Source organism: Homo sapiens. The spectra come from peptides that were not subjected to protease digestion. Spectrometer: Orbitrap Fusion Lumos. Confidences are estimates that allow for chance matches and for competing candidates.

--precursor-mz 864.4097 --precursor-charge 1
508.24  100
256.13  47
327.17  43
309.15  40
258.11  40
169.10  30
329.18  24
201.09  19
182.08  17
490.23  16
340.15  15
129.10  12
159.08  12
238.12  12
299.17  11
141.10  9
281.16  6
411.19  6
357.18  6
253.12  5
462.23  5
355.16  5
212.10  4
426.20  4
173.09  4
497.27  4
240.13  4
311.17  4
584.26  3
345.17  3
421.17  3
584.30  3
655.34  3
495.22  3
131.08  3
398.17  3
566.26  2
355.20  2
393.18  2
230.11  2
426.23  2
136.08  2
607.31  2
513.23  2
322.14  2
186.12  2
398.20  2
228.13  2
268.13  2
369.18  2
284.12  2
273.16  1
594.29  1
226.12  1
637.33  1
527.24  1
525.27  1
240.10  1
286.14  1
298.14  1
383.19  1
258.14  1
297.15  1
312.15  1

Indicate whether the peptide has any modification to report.
No, none.

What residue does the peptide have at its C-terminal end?
The residue is tyrosine (Y).

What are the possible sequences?
AEGVPASAY
How sure: confident, 99%

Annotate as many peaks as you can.
508.24 y5, 256.13 internal-PAS, 327.17 internal-PASA, 258.11 b3, 169.10 internal-PA, 329.18 a4, 201.09 b2, 182.08 y1, 490.23 y5-H2O, 340.15 y3, 159.08 internal-AS, 238.12 internal-PAS-H2O, 141.10 internal-PA-CO, 411.19 y4, 357.18 b4, 253.12 y2, 173.09 a2, 497.27 a6, 131.08 internal-AS-CO, 355.20 internal-VPAS, 393.18 y4-H2O, 230.11 a3, 136.08 imm. Y, 607.31 y6, 322.14 y3-H2O, 268.13 internal-EGV-H2O, 594.29 b7-H2O, 525.27 b6, 286.14 internal-EGV, 383.19 internal-EGVP

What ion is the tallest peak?
The peak at m/z 508.24 is y5: the last 5 residues (PASAY), charge 1+.

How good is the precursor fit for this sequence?
Theoretical m/z = 864.4098, thus error = -0.1 ppm.